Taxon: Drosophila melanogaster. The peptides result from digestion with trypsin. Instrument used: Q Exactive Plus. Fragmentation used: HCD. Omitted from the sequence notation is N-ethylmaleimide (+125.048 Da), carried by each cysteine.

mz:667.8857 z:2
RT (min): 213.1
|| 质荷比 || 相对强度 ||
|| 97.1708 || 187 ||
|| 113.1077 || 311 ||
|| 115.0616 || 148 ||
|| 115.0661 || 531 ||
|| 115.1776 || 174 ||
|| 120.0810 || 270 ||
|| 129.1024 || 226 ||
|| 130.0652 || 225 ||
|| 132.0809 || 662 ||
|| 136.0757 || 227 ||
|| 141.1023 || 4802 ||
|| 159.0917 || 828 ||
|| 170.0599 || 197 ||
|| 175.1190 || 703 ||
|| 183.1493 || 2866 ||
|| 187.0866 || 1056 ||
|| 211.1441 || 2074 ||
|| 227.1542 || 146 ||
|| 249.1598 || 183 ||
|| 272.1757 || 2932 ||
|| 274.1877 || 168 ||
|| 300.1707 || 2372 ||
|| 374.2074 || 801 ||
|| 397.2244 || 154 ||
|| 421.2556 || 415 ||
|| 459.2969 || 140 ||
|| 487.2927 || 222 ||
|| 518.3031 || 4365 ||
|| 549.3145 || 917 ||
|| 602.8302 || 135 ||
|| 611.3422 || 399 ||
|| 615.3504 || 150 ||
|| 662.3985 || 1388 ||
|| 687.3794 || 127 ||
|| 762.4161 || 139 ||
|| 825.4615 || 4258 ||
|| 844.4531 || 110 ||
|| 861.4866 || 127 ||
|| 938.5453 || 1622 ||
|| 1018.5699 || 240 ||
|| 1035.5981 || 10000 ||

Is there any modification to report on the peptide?
Modifications to report: none.

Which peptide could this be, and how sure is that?
IWPLYLQFVR (0.99)

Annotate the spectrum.
- 120.0810: immonium F
- 136.0757: immonium Y
- 159.0917: immonium W
- 175.1190: y1+
- 183.1493: int. PL-CO
- 211.1441: int. PL
- 272.1757: a2+
- 274.1877: y2+
- 300.1707: b2+
- 374.2074: int. PLY
- 397.2244: b3+
- 421.2556: y3+
- 487.2927: int. PLYL
- 518.3031: y8++
- 549.3145: y4+
- 602.8302: y9-NH3++
- 611.3422: y9++
- 615.3504: int. PLYLQ
- 662.3985: y5+
- 762.4161: int. PLYLQF
- 825.4615: y6+
- 938.5453: y7+
- 1018.5699: y8-NH3+
- 1035.5981: y8+

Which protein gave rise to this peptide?
Pre-mRNA-splicing factor syf1 homolog (fand, A1Z9G2), residues 146 to 155.

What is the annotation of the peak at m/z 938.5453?
You are looking at y7+ at m/z 938.5453, which corresponds to the last 7 residues (LYLQFVR), charge 1+.